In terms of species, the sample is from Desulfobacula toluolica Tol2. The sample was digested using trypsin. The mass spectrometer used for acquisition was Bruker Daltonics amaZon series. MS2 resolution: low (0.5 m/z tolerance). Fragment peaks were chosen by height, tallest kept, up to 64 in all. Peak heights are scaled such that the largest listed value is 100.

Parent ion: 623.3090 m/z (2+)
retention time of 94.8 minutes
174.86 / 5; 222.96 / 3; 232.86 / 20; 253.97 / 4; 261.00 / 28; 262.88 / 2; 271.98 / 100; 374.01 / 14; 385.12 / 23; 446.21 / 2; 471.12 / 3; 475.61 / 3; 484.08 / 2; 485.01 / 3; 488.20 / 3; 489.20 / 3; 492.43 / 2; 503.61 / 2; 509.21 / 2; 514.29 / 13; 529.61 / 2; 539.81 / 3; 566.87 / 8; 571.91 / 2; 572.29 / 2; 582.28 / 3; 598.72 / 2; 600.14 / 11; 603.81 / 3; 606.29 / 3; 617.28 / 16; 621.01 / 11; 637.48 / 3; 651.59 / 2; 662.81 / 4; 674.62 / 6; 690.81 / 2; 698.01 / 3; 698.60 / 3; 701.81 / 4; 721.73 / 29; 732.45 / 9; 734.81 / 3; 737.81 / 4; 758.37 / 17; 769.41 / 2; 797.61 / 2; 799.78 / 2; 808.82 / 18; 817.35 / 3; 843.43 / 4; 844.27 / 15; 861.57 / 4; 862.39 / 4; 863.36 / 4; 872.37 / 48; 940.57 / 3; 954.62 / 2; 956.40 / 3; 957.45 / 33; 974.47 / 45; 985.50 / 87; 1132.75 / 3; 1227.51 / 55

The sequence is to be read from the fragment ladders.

Precursor at m/z 623.3090 and 2+, hence neutral mass 1244.603 Da.

y-ion series, C-terminus onward, starting at 19.018 (water plus a proton):
y2 271.98: +252.96 = a gap that may be P + R (this step gives no order)
y3 385.12: +113.14 = L/I
y4 514.29: +129.17 = E
y6 758.37: +244.08 = a gap that may be D + E, or F + P, or L/I + M, or M(+15.99) + P (this step gives no order)
y7 872.37: +114.00 = N
y8 985.50: +113.13 = L/I
Last y ion to MH+: 260.11 = a gap that may be E + M, or F + L/I, or L/I + M(+15.99), or P + Y (this step gives no order)

b ladder as read from the N-terminus, with a proton (1.007) as the base:
b2 261.00: +259.99 = a gap that may be E + M, or F + L/I, or L/I + M(+15.99), or P + Y (this step gives no order)
b3 374.01: +113.01 = L/I
b4 488.20: +114.19 = N
b5 617.28: +129.08 = E
b6 732.45: +115.17 = D
b8 974.47: +242.02 = a gap that may be E + L/I, or K/Q + N (this step gives no order)
MH+ less water exceeds the last b ion by 253.13, corresponding to a gap that may be P + R (this step gives no order)

Together the steps give (259.99 Da)LNEDEL(252.96 Da), with each open stretch written as its mass. Leu and Ile weigh the same, so both are written L.

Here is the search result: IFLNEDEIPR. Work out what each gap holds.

259.99 Da is IF, whose residues add up to 260.152.
252.96 Da is PR, whose residues add up to 253.154.
The peptide's calculated mass is 1244.640 Da.

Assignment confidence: 0.99
Annotation: 271.98 (y2) | 385.12 (y3) | 514.29 (y4) | 758.37 (y6) | 872.37 (y7) | 985.50 (y8) | 566.87 (y9^2) | 261.00 (b2) | 374.01 (b3) | 488.20 (b4) | 617.28 (b5) | 732.45 (b6) | 974.47 (b8) | 471.12 (b4-NH3) | 600.14 (b5-NH3) | 843.43 (b7-H2O) | 844.27 (b7-NH3) | 956.40 (b8-H2O) | 957.45 (b8-NH3)